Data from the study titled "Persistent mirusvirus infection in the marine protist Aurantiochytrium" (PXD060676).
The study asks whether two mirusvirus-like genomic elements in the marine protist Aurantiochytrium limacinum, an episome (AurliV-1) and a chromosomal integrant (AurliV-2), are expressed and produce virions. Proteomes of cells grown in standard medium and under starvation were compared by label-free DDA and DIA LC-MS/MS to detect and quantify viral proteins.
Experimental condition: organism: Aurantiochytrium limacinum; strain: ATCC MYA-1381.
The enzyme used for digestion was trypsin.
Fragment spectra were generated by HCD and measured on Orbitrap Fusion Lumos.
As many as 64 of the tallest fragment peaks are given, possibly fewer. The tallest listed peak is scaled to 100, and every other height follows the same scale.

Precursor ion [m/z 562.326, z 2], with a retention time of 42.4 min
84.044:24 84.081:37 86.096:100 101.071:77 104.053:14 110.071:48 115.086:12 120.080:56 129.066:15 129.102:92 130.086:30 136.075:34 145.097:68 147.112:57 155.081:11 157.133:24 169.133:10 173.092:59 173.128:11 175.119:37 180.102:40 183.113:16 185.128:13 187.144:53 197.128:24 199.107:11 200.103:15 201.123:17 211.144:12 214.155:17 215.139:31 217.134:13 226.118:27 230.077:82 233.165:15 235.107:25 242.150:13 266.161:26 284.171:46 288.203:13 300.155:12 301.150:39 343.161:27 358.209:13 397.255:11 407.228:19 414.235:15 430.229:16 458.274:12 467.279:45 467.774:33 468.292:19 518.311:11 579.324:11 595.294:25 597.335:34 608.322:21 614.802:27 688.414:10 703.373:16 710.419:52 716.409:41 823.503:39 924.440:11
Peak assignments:
147.112	y1 +K
284.171	y2 +H
397.255	y3 +L
468.292	y4 +A
597.335	y5 +E
710.419	y6 +L
823.503	y7 +L
173.092	b2 +TA
301.150	b3 +Q
414.235	b4 +L
129.102	y1-18
130.086	y1-17
266.161	y2-18
579.324	y5-18
467.279	y8-18^2
467.774	y8-17^2
155.081	b2-18
145.097	a2
84.044	imm. E-18
84.081	imm. K-17
86.096	imm. L/I
101.071	imm. Q
110.071	imm. H
Sequences that fit:
  TAQLLEALHK (high)
Mods: none | Formula: C50H86N14O15 | Calculated monoisotopic mass: 1122.6397 Da | Matched intensity: 52% | Bond coverage: 8 of 9 | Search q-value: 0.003 | Neutral mass: 1122.637 Da